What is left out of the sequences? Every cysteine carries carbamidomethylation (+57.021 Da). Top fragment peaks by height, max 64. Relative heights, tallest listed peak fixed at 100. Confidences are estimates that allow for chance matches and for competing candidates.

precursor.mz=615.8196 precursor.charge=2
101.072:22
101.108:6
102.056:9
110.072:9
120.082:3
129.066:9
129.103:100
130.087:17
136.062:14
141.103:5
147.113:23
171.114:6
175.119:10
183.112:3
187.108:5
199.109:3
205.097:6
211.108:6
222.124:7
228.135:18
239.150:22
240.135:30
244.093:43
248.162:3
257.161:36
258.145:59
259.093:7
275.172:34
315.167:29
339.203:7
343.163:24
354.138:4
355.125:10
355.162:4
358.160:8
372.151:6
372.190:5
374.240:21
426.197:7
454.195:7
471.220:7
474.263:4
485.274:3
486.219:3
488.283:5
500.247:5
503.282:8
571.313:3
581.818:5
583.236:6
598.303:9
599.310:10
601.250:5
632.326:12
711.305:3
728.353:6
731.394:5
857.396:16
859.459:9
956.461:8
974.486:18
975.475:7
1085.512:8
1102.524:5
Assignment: KQDGAVEEVQK - confident
PTMs: none; Molecular formula: C51H87N15O20; Calculated monoisotopic mass: 1229.6252 Da; Precursor error: -0.4 ppm; Explained intensity: 77%; Cleavages seen: 9 of 10; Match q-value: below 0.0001; Source protein: precorrin-2 dehydrogenase (NCU07585, Q7SBH1); Protein positions: 257-267; Protein's organism: Neurospora crassa
Fragment assignments: {"147.113": "y1+ +K", "275.172": "y2+ +Q", "374.240": "y3+ +V", "503.282": "y4+ +E", "632.326": "y5+ +E", "731.394": "y6+ +V", "859.459": "y8+ +GA", "974.486": "y9+ +D", "1102.524": "y10+ +Q", "257.161": "b2+ +KQ", "372.190": "b3+ +D", "500.247": "b5+ +GA", "599.310": "b6+ +V", "728.353": "b7+ +E", "857.396": "b8+ +E", "956.461": "b9+ +V", "129.103": "y1-H2O+", "130.087": "y1-NH3+", "258.145": "y2-NH3+", "485.274": "y4-H2O+", "1085.512": "y10-NH3+", "239.150": "b2-H2O+", "240.135": "b2-NH3+", "355.162": "b3-NH3+", "101.108": "a1+", "129.066": "int GA", "171.114": "int AV", "228.135": "int VQ", "244.093": "int QD", "259.093": "int EE", "343.163": "int DGAV", "358.160": "int VEE", "372.151": "int QDGA", "486.219": "int EEVQ", "101.072": "immonium Q", "102.056": "immonium E"}

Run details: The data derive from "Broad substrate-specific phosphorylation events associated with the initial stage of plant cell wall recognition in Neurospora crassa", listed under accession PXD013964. The sample originates from Neurospora crassa. Sample conditions: strain: FGSC 2489; genotype: wild type; medium: Vogel's salts, pre-grown on 2% sucrose; treatment: D-xylose; dose: 2 mM; time: 2 minute. Enzyme: trypsin. Run on Q Exactive.